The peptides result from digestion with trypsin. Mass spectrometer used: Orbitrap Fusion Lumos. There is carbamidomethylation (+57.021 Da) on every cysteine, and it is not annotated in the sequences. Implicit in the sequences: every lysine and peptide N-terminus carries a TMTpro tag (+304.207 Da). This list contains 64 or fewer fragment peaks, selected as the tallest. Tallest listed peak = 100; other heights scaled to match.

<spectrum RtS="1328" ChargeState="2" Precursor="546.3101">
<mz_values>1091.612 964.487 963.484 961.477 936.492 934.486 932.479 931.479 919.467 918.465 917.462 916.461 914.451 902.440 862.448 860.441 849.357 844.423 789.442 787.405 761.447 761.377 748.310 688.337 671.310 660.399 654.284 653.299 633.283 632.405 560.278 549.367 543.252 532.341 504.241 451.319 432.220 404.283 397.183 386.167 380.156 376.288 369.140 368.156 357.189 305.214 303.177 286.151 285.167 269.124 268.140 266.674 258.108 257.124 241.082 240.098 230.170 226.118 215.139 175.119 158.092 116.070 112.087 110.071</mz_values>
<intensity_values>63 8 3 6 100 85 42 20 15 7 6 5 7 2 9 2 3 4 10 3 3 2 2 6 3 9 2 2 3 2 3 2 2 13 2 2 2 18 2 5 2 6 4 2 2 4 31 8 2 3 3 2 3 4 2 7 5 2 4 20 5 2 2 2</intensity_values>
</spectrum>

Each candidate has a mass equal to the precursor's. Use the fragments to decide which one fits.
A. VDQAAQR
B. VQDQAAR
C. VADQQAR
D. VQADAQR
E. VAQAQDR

Candidate D: VQADAQR.

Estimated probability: 0.85
Assigned peaks: 175.119: y1; 303.177: y2; 560.278: y5; 688.337: y6; 404.283: b1; 532.341: b2; 789.442: b5; 158.092: y1-17; 285.167: y2-18; 286.151: y2-17; 357.189: y3-17; 543.252: y5-17; 671.310: y6-17; 376.288: a1; 761.447: a5; 1091.612: precursor; 258.108: int(ADA); 386.167: int(QADA); 112.087: immonium R-17; 305.214: intact tag